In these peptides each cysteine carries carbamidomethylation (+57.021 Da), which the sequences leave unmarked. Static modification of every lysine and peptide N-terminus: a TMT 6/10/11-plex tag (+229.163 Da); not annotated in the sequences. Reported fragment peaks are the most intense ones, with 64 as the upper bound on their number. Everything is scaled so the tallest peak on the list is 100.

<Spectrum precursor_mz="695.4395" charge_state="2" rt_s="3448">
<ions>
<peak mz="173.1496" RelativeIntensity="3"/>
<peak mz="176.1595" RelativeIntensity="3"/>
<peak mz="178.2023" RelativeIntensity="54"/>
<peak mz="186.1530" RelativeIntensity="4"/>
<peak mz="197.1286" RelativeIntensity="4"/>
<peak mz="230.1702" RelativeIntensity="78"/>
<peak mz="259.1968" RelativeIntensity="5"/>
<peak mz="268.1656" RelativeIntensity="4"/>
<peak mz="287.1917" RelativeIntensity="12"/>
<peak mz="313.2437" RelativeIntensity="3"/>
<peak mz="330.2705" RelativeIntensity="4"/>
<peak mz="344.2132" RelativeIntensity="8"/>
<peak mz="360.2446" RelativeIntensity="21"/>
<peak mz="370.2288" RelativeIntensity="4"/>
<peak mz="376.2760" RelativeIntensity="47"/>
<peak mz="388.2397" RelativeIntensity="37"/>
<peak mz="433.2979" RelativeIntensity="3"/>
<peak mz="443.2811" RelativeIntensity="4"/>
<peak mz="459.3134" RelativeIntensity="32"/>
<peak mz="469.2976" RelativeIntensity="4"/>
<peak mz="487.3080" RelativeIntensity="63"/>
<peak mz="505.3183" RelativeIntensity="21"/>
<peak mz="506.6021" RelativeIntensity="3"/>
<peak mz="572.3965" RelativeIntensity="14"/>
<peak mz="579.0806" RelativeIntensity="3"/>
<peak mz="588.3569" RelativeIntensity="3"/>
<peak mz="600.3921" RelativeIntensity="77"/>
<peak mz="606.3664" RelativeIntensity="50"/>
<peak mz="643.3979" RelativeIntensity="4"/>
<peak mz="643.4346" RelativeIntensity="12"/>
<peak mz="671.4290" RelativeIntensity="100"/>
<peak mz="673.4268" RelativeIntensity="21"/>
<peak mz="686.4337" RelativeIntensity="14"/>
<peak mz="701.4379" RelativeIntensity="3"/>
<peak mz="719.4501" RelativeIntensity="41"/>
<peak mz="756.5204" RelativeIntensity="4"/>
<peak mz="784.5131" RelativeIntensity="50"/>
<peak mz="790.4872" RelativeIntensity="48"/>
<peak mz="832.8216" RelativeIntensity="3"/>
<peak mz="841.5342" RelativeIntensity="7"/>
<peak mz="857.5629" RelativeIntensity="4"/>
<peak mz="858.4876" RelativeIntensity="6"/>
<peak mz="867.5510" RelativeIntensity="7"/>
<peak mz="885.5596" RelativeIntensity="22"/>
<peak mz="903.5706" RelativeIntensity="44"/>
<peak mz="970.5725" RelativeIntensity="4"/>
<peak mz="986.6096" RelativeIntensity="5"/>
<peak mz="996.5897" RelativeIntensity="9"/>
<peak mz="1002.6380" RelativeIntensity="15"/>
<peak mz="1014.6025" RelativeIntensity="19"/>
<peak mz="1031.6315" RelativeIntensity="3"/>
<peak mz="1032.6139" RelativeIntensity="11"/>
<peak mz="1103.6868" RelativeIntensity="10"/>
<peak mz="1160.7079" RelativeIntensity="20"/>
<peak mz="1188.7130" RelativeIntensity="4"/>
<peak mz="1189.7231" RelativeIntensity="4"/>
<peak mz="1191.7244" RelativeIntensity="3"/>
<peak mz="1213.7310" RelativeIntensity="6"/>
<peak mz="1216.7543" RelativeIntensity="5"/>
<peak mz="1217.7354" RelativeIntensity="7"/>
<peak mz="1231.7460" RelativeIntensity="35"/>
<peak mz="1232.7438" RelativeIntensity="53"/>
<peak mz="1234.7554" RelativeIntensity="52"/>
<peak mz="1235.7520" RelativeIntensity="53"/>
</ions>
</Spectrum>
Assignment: GTVLALTEK
Confidence: very strong
Calculated mass: 1388.8645 Da
Matched intensity: 69%
Backbone bonds with an ion: 8 of 8
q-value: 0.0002
Source protein: Thioredoxin domain-containing protein 5 (Txndc5, Q91W90)
Residues: 307-315
Taxon: Mus musculus
Precursor neutral mass: 1388.864 Da
Stretches of unproven order: none
Annotation:
- cleaved tag, 230.17
- a1, 259.20
- b1, 287.19
- a2, 360.24
- b2-H2O, 370.23
- y1, 376.28
- b2, 388.24
- y6-H2O(2+), 443.28
- a3, 459.31
- b3-H2O, 469.30
- b3, 487.31
- y2, 505.32
- a4, 572.40
- y3-H2O, 588.36
- b4, 600.39
- y3, 606.37
- a5, 643.43
- b5, 671.43
- precursor-H2O(2+), 686.43
- y4-H2O, 701.44
- y4, 719.45
- a6, 756.52
- b6, 784.51
- y5, 790.49
- a7, 857.56
- b7-H2O, 867.55
- b7, 885.56
- y6, 903.57
- a8, 986.61
- b8-H2O, 996.59
- y7, 1002.64
- b8, 1014.60
- y8, 1103.69

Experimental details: Organism: Mus musculus. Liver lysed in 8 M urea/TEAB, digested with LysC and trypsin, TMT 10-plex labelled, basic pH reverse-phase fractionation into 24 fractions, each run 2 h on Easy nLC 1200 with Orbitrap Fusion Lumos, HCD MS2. Recorded for this sample: run type: fraction series; material: liver; genotype: Hlcs floxed; time: 24 h fasted; tmt mix: eGFP-injected control and iCre-injected Hlcs liver knockout; fraction: 10. Digestion of the proteins employed trypsin. The instrument was Orbitrap Fusion Lumos, and the fragmentation method was HCD.